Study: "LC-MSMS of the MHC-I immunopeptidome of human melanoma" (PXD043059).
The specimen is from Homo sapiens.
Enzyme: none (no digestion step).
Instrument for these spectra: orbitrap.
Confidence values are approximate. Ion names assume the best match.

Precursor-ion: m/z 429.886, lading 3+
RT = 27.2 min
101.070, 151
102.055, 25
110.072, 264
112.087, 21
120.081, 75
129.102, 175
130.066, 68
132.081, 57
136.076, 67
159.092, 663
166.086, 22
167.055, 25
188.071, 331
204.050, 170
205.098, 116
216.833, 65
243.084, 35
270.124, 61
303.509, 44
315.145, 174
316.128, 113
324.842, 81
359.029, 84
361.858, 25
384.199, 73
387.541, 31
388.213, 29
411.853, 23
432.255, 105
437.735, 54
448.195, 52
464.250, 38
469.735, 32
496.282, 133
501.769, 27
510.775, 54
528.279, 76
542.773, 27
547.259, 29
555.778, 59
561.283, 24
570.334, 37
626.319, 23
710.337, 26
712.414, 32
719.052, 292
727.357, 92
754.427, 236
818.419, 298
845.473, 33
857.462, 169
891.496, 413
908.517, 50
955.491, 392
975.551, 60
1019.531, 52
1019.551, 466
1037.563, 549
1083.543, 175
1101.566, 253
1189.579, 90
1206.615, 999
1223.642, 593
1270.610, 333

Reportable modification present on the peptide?
Yes. Present: oxidation on M2.

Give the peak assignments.
205.098 y1 +W
626.319 y4 +RHQ
727.357 y5 +T
448.195 b4
561.283 b5 +L
818.419 b7 +TR
955.491 b8 +H
1083.543 b9 +Q
315.145 y2-H2O
316.128 y2-NH3
710.337 y5-NH3
384.199 b4-CH4SO
754.427 b7-CH4SO
891.496 b8-CH4SO
469.735 b8-NH3(2+)
1019.551 b9-CH4SO
101.070 imm(Q)
110.072 imm(H)
112.087 imm(R-NH3)
159.092 imm(W)

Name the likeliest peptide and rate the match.
RM[+15.9949]SGLTRHQW - almost certain

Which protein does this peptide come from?
Zinc finger protein 460 (ZNF460, Q14592), residues 431 to 440.

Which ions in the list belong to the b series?
b4, b5, b7, b8 and b9.

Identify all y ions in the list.
y1, y4 and y5.

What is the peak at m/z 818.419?
Assignment for m/z 818.419: b7, i.e. the first 7 residues (RMSGLTR), charge 1+.